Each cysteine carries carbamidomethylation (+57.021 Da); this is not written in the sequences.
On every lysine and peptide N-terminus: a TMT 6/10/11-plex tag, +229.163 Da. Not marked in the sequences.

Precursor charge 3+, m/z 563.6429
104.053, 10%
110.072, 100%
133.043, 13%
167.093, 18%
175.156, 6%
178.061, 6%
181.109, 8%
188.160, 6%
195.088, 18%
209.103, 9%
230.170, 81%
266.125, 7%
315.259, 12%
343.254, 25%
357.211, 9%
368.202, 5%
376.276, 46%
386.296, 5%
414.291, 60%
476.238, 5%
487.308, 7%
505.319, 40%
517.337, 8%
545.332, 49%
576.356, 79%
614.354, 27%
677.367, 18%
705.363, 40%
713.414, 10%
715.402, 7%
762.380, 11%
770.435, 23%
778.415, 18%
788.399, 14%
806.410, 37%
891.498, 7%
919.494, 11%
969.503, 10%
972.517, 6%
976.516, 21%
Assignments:
- 376.276: y1
- 505.319: y2
- 576.356: y3
- 713.414: y4
- 357.211: y4(2+)
- 770.435: y5
- 343.254: b1
- 414.291: b2
- 545.332: b3
- 705.363: b4
- 806.410: b5
- 919.494: b6
- 976.516: b7
- 487.308: y2-18
- 788.399: b5-18
- 315.259: a1
- 386.296: a2
- 517.337: a3
- 677.367: a4
- 778.415: a5
- 891.498: a6
- 167.093: int(GH-28)
- 181.109: int(HA-28)
- 195.088: int(GH)
- 209.103: int(HA)
- 266.125: int(GHA)
- 104.053: Imm-M
- 110.072: Imm-H
- 133.043: Imm-C(cam)
- 230.170: cleaved tag
Possible sequences: {"LAMCTIGHAEK": 0.99}
Molecular formula: C67[13C]8H127N17[15N]2O20S2 | Calculated mass: 1687.9155 Da | Measured neutral mass: 1687.907 Da | Residues the ladder does not order: none

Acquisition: Organism: Danio rerio. Conditions of this sample: material: testis; time: 21 days exposure. The proteins were cleaved with trypsin. The instrument was Q Exactive.